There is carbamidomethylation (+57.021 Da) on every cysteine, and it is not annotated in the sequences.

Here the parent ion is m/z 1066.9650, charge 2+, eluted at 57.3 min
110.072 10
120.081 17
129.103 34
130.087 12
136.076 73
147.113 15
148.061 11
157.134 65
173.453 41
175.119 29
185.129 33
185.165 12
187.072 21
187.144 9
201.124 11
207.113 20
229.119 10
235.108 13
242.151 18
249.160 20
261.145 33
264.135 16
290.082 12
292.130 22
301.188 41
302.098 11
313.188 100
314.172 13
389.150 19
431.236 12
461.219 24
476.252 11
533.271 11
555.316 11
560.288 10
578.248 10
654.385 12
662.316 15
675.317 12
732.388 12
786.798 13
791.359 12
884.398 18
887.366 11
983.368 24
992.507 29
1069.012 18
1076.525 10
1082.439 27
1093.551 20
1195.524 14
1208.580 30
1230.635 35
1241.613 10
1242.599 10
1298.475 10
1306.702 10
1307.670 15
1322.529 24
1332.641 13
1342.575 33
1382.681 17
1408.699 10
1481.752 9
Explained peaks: 148.06 is y1 +E; 261.15 is y2 +I; 1342.58 is y11; 185.13 is b2 +AI; 313.19 is b3 +Q; 476.25 is b4 +Y; 533.27 is b5 +G; 662.32 is b6 +E; 791.36 is b7 +E; 887.37 is b15^2; 157.13 is a2; 389.15 is internal CEV; 110.07 is imm(H); 136.08 is imm(Y)
Putative peptide: AIQYGEEPDTHGWCEVIE
Confidence: 0.99
Modifications: only the fixed ones; Molecular formula: C93H133N23O33S; Calculated mass: 2131.9157 Da; Mass error: -0.1 ppm; Backbone bonds with an ion: 9 of 17; Precursor neutral mass: 2131.915 Da; Residues the ladder does not order: A1-I2, P8-E15

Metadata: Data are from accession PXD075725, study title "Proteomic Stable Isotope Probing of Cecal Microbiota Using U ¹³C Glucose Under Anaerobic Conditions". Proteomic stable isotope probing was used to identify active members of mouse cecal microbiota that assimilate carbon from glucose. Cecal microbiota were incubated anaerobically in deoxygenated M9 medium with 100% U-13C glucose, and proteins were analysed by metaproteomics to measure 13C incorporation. Sample conditions: organism: mouse cecal microbiota; treatment: 100% U-13C glucose labelling; medium: deoxygenated M9 medium with 0.3 g/L sodium thioglycolate; setting: anaerobic incubation. Protease for the digest: trypsin. Instrument: Orbitrap Fusion Lumos, HCD.